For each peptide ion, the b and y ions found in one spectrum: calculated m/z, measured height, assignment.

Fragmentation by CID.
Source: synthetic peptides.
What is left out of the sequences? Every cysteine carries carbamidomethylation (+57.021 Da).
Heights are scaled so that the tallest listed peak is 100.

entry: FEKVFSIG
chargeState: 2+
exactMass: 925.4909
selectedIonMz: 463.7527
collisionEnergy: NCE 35
peaks:
  189.123: 11  # y2
  276.155: 5  # y3
  277.118: 36  # b2
  326.179: 4  # b5²⁺
  369.695: 7  # b6²⁺
  390.219: 4  # y7²⁺
  405.213: 7  # b3
  423.224: 11  # y4
  426.237: 100  # b7²⁺
  504.282: 13  # b4
  522.292: 4  # y5
  650.387: 73  # y6
  651.350: 42  # b5
  738.382: 55  # b6
  779.430: 7  # y7
  851.466: 4  # b7

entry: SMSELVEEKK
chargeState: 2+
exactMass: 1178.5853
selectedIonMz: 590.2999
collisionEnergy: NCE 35
peaks:
  219.080: 12  # b2
  275.208: 20  # y2
  306.112: 5  # b3
  373.226: 2  # y6²⁺
  404.250: 13  # y3
  435.154: 5  # b4
  481.264: 96  # y8²⁺
  533.293: 34  # y4
  546.784: 15  # y9²⁺
  548.238: 9  # b5
  632.361: 43  # y5
  647.307: 6  # b6
  745.445: 39  # y6
  776.349: 8  # b7
  874.488: 24  # y7
  905.392: 17  # b8
  961.520: 100  # y8
  1033.487: 5  # b9

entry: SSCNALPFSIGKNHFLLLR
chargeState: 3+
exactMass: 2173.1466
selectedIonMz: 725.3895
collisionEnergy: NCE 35
peaks:
  456.774: 2  # y7²⁺
  514.371: 5  # y4
  520.182: 11  # b5
  520.822: 4  # y8²⁺
  549.333: 9  # y9²⁺
  605.875: 4  # y10²⁺
  633.266: 7  # b6
  649.391: 9  # y11²⁺
  661.440: 14  # y5
  757.364: 4  # b14²⁺
  771.451: 93  # y13²⁺
  798.498: 4  # y6
  827.993: 100  # y14²⁺
  830.899: 2  # b15²⁺
  863.512: 48  # y15²⁺
  912.541: 9  # y7
  920.533: 68  # y16²⁺
  1000.549: 30  # y17²⁺
  1097.658: 4  # y9

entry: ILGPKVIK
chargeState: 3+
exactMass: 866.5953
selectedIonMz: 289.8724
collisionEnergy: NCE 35
peaks:
  147.113: 2  # y1
  180.136: 3  # y3²⁺
  227.175: 13  # b2
  260.197: 1  # y2
  284.197: 1  # b3
  321.221: 100  # y6²⁺
  359.265: 1  # y3
  377.763: 88  # y7²⁺

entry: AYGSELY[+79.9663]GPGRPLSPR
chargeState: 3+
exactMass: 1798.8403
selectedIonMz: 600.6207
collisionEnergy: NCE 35
peaks:
  235.108: 5  # b2
  292.129: 2  # b3
  379.161: 2  # b4
  440.262: 4  # y8²⁺
  468.772: 16  # y9²⁺
  472.288: 2  # y4
  508.204: 3  # b5
  569.341: 7  # y5
  590.287: 21  # y10²⁺
  616.261: 5  # b11²⁺
  621.288: 2  # b6
  646.829: 19  # y11²⁺
  711.350: 9  # y12²⁺
  754.867: 14  # y13²⁺
  783.377: 100  # y14²⁺
  813.372: 1  # b15²⁺
  864.318: 3  # b7
  864.909: 1  # y15²⁺

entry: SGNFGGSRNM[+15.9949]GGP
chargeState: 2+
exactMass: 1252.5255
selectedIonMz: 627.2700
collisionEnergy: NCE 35
peaks:
  230.114: 5  # y3
  259.104: 11  # b3
  377.149: 4  # y4
  406.172: 18  # b4
  424.688: 2  # y9²⁺
  463.194: 7  # b5
  491.192: 9  # y5
  498.222: 23  # y10²⁺
  512.717: 5  # b10²⁺
  520.215: 9  # b6
  541.228: 6  # b11²⁺
  555.243: 21  # y11²⁺
  569.738: 56  # b12²⁺
  583.754: 3  # y12²⁺
  607.247: 2  # b7
  647.293: 13  # y6
  734.325: 17  # y7
  763.348: 17  # b8
  791.346: 37  # y8
  848.368: 100  # y9
  877.391: 10  # b9
  995.436: 18  # y10
  1024.427: 21  # b10
  1081.448: 13  # b11
  1138.469: 24  # b12

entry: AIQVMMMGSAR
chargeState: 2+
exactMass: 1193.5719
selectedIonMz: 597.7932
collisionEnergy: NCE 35
peaks:
  175.119: 5  # y1
  185.128: 5  # b2
  246.156: 13  # y2
  313.187: 28  # b3
  326.649: 2  # y6²⁺
  333.188: 32  # y3
  390.210: 67  # y4
  392.169: 3  # y7²⁺
  412.255: 30  # b4
  441.703: 4  # y8²⁺
  505.733: 83  # y9²⁺
  521.250: 44  # y5
  543.296: 33  # b5
  562.275: 20  # y10²⁺
  652.291: 53  # y6
  674.336: 39  # b6
  783.331: 100  # y7
  805.377: 70  # b7
  862.398: 29  # b8
  882.399: 50  # y8
  949.430: 16  # b9
  1010.458: 12  # y9
  1020.468: 5  # b10
  1123.542: 1  # y10

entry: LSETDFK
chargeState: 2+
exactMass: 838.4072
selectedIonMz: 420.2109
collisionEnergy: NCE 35
peaks:
  147.113: 3  # y1
  201.123: 39  # b2
  294.181: 22  # y2
  320.153: 1  # y5²⁺
  330.166: 3  # b3
  363.669: 3  # y6²⁺
  409.208: 5  # y3
  431.214: 2  # b4
  510.256: 21  # y4
  546.241: 15  # b5
  639.298: 100  # y5
  693.309: 2  # b6
  726.330: 49  # y6

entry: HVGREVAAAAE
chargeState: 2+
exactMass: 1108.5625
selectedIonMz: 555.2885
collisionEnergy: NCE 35
peaks:
  219.098: 5  # y2
  237.135: 9  # b2
  290.135: 2  # y3
  294.156: 2  # b3
  361.172: 7  # y4
  375.206: 8  # b7²⁺
  410.725: 27  # b8²⁺
  432.209: 8  # y5
  437.225: 7  # y9²⁺
  446.243: 76  # b9²⁺
  450.257: 3  # b4
  481.762: 100  # b10²⁺
  486.759: 3  # y10²⁺
  531.277: 7  # y6
  579.300: 3  # b5
  660.320: 2  # y7
  678.368: 6  # b6
  749.405: 9  # b7
  816.421: 2  # y8
  820.442: 11  # b8
  873.442: 23  # y9
  891.480: 14  # b9
  962.517: 7  # b10
  972.511: 6  # y10

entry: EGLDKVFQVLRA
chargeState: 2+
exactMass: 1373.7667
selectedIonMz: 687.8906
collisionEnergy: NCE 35
peaks:
  246.156: 7  # y2
  300.155: 2  # b3
  359.240: 8  # y3
  415.182: 7  # b4
  458.309: 16  # y4
  459.240: 3  # b8²⁺
  480.803: 24  # y8²⁺
  538.317: 17  # y9²⁺
  543.277: 9  # b5
  565.316: 2  # b10²⁺
  586.367: 32  # y5
  594.859: 8  # y10²⁺
  623.369: 46  # y11²⁺
  642.346: 26  # b6
  643.367: 58  # b11²⁺
  733.436: 100  # y6
  789.414: 7  # b7
  832.504: 63  # y7
  917.473: 5  # b8
  960.599: 20  # y8
  1016.541: 4  # b9
  1075.626: 7  # y9
  1129.625: 5  # b10

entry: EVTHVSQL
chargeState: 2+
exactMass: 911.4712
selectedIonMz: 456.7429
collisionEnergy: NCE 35
peaks:
  132.102: 42  # y1
  229.118: 12  # b2
  260.160: 46  # y2
  292.164: 12  # y5²⁺
  327.166: 8  # b6²⁺
  330.166: 31  # b3
  342.687: 8  # y6²⁺
  347.193: 35  # y3
  391.196: 69  # b7²⁺
  392.222: 8  # y7²⁺
  446.261: 23  # y4
  467.225: 12  # b4
  566.293: 35  # b5
  583.320: 15  # y5
  653.325: 35  # b6
  684.367: 42  # y6
  781.384: 100  # b7

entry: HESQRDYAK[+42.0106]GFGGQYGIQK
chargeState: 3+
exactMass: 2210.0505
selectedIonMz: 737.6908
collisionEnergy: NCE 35
peaks:
  267.109: 8  # b2
  275.171: 3  # y2
  354.141: 2  # b3
  368.703: 2  # y6²⁺
  377.167: 6  # b6²⁺
  388.255: 2  # y3
  425.725: 1  # y8²⁺
  445.277: 7  # y4
  458.699: 2  # b7²⁺
  482.199: 2  # b4
  494.218: 5  # b8²⁺
  499.259: 3  # y9²⁺
  527.769: 3  # y10²⁺
  579.270: 34  # b9²⁺
  607.781: 25  # b10²⁺
  608.340: 16  # y5
  612.822: 4  # y11²⁺
  638.300: 5  # b5
  648.341: 3  # y12²⁺
  681.315: 32  # b11²⁺
  709.826: 26  # b12²⁺
  729.872: 9  # y13²⁺
  753.327: 4  # b6
  787.386: 2  # y14²⁺
  793.420: 12  # y7
  802.366: 18  # b14²⁺
  850.442: 34  # y8
  865.436: 3  # y15²⁺
  883.898: 10  # b15²⁺
  912.408: 26  # b16²⁺
  916.391: 3  # b7
  929.466: 7  # y16²⁺
  968.950: 36  # b17²⁺
  972.982: 100  # y17²⁺
  987.428: 13  # b8
  997.510: 12  # y9
  1032.980: 29  # b18²⁺
  1037.503: 45  # y18²⁺
  1054.532: 34  # y10
  1157.533: 8  # b9
  1214.555: 5  # b10
  1224.637: 6  # y11
  1295.674: 1  # y12
  1458.738: 3  # y13